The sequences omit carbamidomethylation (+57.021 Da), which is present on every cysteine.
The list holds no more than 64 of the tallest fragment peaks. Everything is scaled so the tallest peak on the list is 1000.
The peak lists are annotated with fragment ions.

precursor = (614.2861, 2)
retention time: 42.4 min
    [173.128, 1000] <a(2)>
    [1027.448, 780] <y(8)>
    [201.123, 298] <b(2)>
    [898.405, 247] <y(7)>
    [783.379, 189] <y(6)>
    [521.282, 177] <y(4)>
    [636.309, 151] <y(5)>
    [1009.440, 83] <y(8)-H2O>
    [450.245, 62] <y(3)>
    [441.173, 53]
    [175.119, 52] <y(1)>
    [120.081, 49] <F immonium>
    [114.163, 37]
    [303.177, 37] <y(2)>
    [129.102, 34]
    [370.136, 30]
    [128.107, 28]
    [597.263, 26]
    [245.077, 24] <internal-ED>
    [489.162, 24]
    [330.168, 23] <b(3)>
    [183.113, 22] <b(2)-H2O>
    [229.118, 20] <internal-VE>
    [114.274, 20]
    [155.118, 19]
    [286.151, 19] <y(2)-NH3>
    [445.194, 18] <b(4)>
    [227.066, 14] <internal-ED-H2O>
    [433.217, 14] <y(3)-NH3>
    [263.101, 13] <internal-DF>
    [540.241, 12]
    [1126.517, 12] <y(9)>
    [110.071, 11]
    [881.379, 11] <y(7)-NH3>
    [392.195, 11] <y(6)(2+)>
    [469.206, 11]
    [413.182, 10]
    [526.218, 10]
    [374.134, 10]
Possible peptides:
- TVEDFDAFQR, high
Formula: C54H78N14O19
Error: +0.7 ppm
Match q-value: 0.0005
Taxon: Rattus norvegicus
Peptide ends: one end was not made by the enzyme
Stretches of unproven order: none

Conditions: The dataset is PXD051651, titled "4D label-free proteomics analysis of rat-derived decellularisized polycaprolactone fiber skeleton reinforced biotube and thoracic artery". Source species: Rattus norvegicus. The study profiles the proteins in two decellularized rat-derived scaffolds to judge their capacity to induce vascular regeneration as vascular grafts. It compares a decellularized polycaprolactone fiber skeleton reinforced biotube with decellularized thoracic artery using label-free proteomics. Sample details: material: decellularized polycaprolactone fiber reinforced biotube. Protease: trypsin. Instrument used: Orbitrap Fusion. Fragmentation used: HCD.